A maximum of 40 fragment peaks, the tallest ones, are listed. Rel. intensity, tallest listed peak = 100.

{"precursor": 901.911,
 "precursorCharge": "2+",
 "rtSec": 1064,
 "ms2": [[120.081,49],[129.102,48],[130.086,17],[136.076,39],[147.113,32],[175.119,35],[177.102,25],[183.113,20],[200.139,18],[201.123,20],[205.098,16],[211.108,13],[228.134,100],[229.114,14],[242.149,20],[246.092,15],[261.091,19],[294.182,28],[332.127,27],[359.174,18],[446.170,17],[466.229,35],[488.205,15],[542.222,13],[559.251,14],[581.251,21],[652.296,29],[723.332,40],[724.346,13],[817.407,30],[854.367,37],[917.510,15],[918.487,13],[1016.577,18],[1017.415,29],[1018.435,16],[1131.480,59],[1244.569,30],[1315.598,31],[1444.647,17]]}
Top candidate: LNMEAINYMAADGDFK
Match probability: 0.99
Formula: C78H119N19O26S2
Theoretical neutral mass: 1801.8015 Da
Share of listed intensity explained: 75%
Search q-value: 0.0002
Observed mass: 1801.807 Da
Marked peaks: 120.081 immonium F, 129.102 y1-H2O, 130.086 y1-NH3, 136.076 immonium Y, 147.113 y1, 200.139 a2, 211.108 b2-NH3, 228.134 b2, 246.092 int NM, 261.091 int ME, 294.182 y2, 332.127 int MEA, 359.174 b3, 446.170 int NMEA, 466.229 y4, 542.222 b5-NH3, 559.251 b5, 581.251 y5, 652.296 y6, 723.332 y7, 854.367 y8, 1017.415 y9, 1131.480 y10, 1244.569 y11, 1315.598 y12, 1444.647 y13

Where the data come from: Sample conditions: strain: H9c2. The sample was digested using trypsin. The fragments were produced by HCD.